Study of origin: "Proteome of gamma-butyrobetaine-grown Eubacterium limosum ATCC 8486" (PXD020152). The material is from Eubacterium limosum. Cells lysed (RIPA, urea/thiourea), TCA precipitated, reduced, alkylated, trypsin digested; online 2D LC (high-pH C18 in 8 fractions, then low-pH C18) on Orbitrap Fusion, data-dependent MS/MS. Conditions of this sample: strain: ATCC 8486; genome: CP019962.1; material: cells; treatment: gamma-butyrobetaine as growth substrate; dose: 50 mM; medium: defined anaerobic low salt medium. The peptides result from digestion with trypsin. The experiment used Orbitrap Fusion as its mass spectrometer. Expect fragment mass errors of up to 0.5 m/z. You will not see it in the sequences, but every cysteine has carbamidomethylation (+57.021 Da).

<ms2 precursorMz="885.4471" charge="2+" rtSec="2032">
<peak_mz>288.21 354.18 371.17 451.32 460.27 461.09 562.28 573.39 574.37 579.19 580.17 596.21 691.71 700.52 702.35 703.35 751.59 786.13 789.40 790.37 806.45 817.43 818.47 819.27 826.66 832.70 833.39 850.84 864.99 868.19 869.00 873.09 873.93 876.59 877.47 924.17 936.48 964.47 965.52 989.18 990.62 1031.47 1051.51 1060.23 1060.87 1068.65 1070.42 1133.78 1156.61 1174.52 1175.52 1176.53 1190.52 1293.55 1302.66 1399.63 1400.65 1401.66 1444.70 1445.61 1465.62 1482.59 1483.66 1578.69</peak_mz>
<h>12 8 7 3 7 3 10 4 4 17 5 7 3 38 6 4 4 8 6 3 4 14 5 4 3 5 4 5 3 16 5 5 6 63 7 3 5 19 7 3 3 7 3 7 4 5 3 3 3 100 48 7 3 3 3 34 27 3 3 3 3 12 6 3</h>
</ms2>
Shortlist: {"QAGNPQPIFDEIGDLR": "confident, 99%"}
Mods: none | Elemental formula: C77H120N22O26 | Calculated mass: 1768.8744 Da | Explained intensity: 76% | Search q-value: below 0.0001 | Order not fixed by the main ion series: Q1-N4, P7-I8, G13-D14, L15-R16
Assigned peaks:
y10: 1174.52
precursor-H2O^2+: 876.59
y10 iso1: 1175.52
y12^2+: 700.52
y12: 1399.63
y12 iso1: 1400.65
y8: 964.47
b6-NH3: 579.19
y7: 817.43
y2: 288.21
b14: 1482.59
b4-NH3: 354.18
y8 iso1: 965.52
b6: 596.21
b4: 371.17
y4: 460.27
y6: 702.35
b8-NH3: 789.40
b14 iso1: 1483.66
b6-NH3 iso1: 580.17
y7 iso1: 818.47
b9-NH3: 936.48
y5: 573.39
b8: 806.45
y6 iso1: 703.35
b14-NH3: 1465.62
b12-NH3: 1293.55
b15-NH3: 1578.69
y10-H2O: 1156.61
y11: 1302.66
b8-NH3 iso1: 790.37
b10-NH3: 1051.51
b5-NH3: 451.32